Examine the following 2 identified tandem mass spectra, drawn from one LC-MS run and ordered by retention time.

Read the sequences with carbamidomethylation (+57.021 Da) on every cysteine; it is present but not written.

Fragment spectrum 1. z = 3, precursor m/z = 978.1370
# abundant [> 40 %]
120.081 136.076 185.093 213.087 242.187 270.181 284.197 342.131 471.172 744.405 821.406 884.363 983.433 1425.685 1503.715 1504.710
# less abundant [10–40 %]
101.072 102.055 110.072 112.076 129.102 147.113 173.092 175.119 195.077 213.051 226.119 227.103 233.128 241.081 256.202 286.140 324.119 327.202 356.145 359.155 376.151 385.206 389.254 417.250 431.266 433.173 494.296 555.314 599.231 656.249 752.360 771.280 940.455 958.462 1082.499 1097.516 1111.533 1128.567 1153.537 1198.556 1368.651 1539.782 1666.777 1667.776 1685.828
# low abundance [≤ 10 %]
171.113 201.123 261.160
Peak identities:
* 147.113 = y1
* 494.296 = y4
* 821.406 = y7
* 958.462 = y8
* 1128.567 = y10
* 1503.715 = y13
* 752.360 = y13(2+)
* 1666.777 = y14
* 213.087 = b2
* 342.131 = b3
* 471.172 = b4
* 599.231 = b5
* 656.249 = b6
* 771.280 = b7
* 884.363 = b8
* 983.433 = b9
* 1082.499 = b10
* 1153.537 = b11
* 129.102 = y1-H2O
* 940.455 = y8-H2O
* 1111.533 = y10-NH3
* 195.077 = b2-H2O
* 324.119 = b3-H2O
* 185.093 = a2
* 171.113 = int. VA
* 201.123 = int. LS
* 227.103 = int. PE
* 270.181 = int. VVA
* 284.197 = int. VAL
* 286.140 = int. GDI
* 356.145 = int. PEE
* 376.151 = int. PYD
* 385.206 = int. GDIV
* 433.173 = int. PYDG
* 101.072 = immonium Q
* 102.055 = immonium E
* 110.072 = immonium H
* 120.081 = immonium F
* 136.076 = immonium Y
* 1504.710 = y13 isotope
* 1667.776 = y14 isotope
Putative IDs:
  DPEEQGDIVVALYPYDGIHPDDLSFK (0.99)
Calculated mass: 2931.3814 Da; Bonds covered: 17 of 25; Precursor neutral mass: 2931.389 Da; Order not fixed by the main ion series: D1-P2, P14-D16, G17-I18, P20-D22, L23-F25

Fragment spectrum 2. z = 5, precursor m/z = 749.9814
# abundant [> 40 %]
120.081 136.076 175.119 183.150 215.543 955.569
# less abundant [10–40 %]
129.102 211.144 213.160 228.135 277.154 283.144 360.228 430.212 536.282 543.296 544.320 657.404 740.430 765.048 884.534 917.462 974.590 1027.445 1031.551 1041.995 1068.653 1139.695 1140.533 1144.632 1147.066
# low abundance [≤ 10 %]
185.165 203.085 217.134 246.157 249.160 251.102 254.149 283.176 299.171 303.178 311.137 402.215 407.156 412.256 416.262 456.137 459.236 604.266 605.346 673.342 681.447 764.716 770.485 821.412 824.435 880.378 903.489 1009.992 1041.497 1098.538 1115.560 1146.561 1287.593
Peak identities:
* 175.119 = y1
* 536.282 = y4
* 673.342 = y5
* 917.462 = y7
* 459.236 = y7(2+)
* 1041.497 = y16(2+)
* 1146.561 = y18(2+)
* 764.716 = y18(3+)
* 740.430 = b7
* 903.489 = b8
* 1031.551 = b9
* 1144.632 = b10
* 824.435 = b14-NH3(2+)
* 407.156 = int. DYQ
* 120.081 = immonium F
* 136.076 = immonium Y
* 765.048 = y18(3+) isotope
* 1041.995 = y16(2+) isotope
Putative IDs:
  IKVNGIDYQLYFPITQDREQLM(+15.99)FPFHFVDR (0.90)
Calculated mass: 3744.8763 Da; Bonds covered: 10 of 29; Precursor neutral mass: 3744.871 Da; Order not fixed by the main ion series: I1-D7, Y11-F12, P13-I14, T15-F23, P24-F25, F27-D29

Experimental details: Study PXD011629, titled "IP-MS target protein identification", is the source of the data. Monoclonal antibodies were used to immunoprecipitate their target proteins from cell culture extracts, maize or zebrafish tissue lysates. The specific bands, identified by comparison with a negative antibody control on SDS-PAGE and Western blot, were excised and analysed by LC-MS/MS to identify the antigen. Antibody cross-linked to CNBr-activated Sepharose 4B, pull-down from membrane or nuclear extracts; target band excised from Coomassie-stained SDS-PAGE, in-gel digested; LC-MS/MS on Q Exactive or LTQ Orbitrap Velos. Experimental condition: material: SDS-PAGE gel band of immunoprecipitate; treatment: immunoprecipitation with monoclonal antibody; extract: antibody pull-down, in-gel digest. The enzyme used for digestion was trypsin. MS2 fragmentation method: HCD.